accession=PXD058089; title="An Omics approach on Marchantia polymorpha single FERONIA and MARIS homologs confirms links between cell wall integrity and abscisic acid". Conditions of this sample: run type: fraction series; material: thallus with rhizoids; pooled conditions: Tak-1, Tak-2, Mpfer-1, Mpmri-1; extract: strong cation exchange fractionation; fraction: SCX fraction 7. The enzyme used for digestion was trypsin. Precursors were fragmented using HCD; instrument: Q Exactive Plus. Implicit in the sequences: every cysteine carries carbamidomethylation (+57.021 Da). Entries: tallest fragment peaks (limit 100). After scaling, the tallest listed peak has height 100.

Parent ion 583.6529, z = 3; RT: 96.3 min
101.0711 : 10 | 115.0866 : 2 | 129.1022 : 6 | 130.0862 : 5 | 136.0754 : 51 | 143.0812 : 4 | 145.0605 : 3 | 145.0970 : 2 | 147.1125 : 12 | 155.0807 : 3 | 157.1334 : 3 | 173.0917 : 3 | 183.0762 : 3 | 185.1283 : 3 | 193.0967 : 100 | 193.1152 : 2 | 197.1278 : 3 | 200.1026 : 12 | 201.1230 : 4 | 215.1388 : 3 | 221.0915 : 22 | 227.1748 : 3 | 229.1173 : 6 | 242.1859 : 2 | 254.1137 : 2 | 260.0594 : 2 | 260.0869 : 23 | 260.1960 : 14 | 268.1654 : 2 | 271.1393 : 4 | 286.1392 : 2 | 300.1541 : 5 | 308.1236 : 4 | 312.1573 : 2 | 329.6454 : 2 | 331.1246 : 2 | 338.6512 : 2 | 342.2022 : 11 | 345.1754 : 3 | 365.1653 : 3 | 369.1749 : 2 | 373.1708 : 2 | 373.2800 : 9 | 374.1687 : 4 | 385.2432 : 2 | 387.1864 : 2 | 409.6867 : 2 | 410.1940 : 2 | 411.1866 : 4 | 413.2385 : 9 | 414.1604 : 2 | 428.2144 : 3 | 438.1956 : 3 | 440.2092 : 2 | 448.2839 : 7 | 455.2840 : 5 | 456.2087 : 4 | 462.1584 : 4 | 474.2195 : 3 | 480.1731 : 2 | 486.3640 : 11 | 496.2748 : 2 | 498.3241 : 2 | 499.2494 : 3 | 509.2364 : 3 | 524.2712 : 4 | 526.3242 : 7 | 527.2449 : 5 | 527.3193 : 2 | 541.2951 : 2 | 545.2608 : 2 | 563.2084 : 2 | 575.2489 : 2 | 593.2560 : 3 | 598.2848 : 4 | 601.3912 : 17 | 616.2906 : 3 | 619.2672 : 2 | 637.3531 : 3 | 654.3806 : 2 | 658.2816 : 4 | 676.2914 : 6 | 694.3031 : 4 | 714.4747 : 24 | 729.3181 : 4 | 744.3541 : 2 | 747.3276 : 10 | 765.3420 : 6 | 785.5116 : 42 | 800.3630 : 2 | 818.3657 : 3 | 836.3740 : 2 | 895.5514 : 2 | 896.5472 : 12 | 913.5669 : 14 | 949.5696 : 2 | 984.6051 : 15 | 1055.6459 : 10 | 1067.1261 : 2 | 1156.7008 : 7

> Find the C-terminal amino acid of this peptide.
Lysine, symbol K.

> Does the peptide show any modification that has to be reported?
No reportable modification.

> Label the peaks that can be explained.
147.11 = y1 +K | 260.20 = y2 +L | 373.28 = y3 +L | 486.36 = y4 +L | 601.39 = y5 +D | 714.47 = y6 +L | 785.51 = y7 +A | 913.57 = y8 +Q | 984.61 = y9 +A | 1055.65 = y10 +A | 1156.70 = y11 +T | 221.09 = b2 +GY | 308.12 = b3 +S | 480.17 = b5 +GD | 593.26 = b6 +L | 694.30 = b7 +T | 765.34 = b8 +A | 836.37 = b9 +A | 129.10 = y1-H2O | 130.09 = y1-NH3 | 242.19 = y2-H2O | 895.55 = y8-H2O | 896.55 = y8-NH3 | 448.28 = y8-H2O++ | 462.16 = b5-H2O | 575.25 = b6-H2O | 676.29 = b7-H2O | 747.33 = b8-H2O | 818.37 = b9-H2O | 193.10 = a2 | 115.09 = int(AA-CO) | 143.08 = int(AA) | 145.06 = int(SG) | 145.10 = int(TA-CO) | 155.08 = int(TA-H2O) | 157.13 = int(AL-CO) | 173.09 = int(TA) | 185.13 = int(AL) | 197.13 = int(LT-H2O) | 200.10 = int(AQ) | 201.12 = int(DL-CO) | 215.14 = int(LT) | 227.17 = int(LL) | 229.12 = int(DL) | 260.09 = int(SGD) | 271.14 = int(AAQ) | 286.14 = int(GDL) | 300.15 = int(ALD) | 342.20 = int(LDL) | 373.17 = int(SGDL) | 387.19 = int(GDLT) | 413.24 = int(ALDL) | 428.21 = int(QALD) | 455.28 = int(LDLL) | 101.07 = Q immonium | 136.08 = Y immonium

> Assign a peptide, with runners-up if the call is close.
GYSGDLTAAQALDLLLK
Est. probability: 0.99
Competing matches: none